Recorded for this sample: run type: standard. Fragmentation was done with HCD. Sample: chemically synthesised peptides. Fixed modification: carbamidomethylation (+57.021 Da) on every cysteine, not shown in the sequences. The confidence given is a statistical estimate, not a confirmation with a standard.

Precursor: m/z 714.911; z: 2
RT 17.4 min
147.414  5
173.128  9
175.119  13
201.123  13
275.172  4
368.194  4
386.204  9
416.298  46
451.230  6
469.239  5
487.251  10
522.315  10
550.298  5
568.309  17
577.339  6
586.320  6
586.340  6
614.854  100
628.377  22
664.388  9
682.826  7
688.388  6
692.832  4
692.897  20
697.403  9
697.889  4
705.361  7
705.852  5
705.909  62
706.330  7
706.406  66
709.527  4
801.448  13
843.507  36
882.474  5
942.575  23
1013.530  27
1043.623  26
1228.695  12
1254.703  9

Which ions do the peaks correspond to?
173.13 -> a2, 175.12 -> y1, 201.12 -> b2, 368.19 -> b4-H2O, 386.20 -> b4, 416.30 -> y3, 469.24 -> b5-H2O, 487.25 -> b5, 522.32 -> y9++, 568.31 -> b6-H2O, 577.34 -> y10-H2O++, 586.32 -> b6, 586.34 -> y10++, 614.85 -> y11++, 628.38 -> y5, 664.39 -> y12++, 697.40 -> y6-H2O, 705.91 -> p-H2O++, 706.41 -> p-NH3++, 801.45 -> b8, 843.51 -> y7, 942.58 -> y8, 1013.53 -> b10, 1043.62 -> y9, 1228.70 -> y11, 1254.70 -> b12

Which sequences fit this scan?
1. TVGQTVKSPDKLR [almost certain]

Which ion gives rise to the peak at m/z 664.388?
The signal at m/z 664.388 corresponds to y12++, namely the last 12 residues (VGQTVKSPDKLR), charge 2+.